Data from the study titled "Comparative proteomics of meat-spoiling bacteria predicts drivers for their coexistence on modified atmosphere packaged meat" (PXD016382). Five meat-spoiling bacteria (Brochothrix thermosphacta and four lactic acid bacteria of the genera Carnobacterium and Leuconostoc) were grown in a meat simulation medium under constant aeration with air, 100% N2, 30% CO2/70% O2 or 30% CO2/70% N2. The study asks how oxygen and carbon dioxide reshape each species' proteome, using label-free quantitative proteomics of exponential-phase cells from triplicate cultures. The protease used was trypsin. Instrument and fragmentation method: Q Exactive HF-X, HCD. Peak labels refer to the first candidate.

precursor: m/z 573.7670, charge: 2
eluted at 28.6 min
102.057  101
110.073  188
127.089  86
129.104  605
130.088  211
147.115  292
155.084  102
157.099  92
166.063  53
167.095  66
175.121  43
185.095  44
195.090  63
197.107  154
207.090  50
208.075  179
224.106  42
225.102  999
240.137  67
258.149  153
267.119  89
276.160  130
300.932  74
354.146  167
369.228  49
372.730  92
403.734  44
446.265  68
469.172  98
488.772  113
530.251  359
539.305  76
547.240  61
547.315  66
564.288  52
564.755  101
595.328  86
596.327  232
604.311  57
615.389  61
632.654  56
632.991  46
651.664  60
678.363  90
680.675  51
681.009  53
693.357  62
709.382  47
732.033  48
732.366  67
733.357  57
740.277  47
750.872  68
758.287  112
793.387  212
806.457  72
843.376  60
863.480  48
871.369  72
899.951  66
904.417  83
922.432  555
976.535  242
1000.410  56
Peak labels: 147.115 = y1 +K | 276.160 = y2 +E | 446.265 = y4 +GL | 547.315 = y5 +T | 678.363 = y6 +M | 793.387 = y7 +D | 922.432 = y8 +E | 530.251 = y9²⁺ +H | 225.102 = b2 +SH | 354.146 = b3 +E | 469.172 = b4 +D | 758.287 = b7 +MTG | 871.369 = b8 +L | 1000.410 = b9 +E | 129.104 = y1-H2O | 130.088 = y1-NH3 | 258.149 = y2-H2O | 904.417 = y8-H2O | 207.090 = b2-H2O | 740.277 = b7-H2O | 197.107 = a2 | 843.376 = a8 | 564.755 = p-H2O²⁺ | 102.057 = Imm-E | 110.073 = Imm-H
Top candidate: SHEDMTGLEK [high, 99%]
PTMs: none
Bond coverage: 9 of 9
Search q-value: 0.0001
Protein's organism: Brochothrix thermosphacta
Measured neutral mass: 1145.519 Da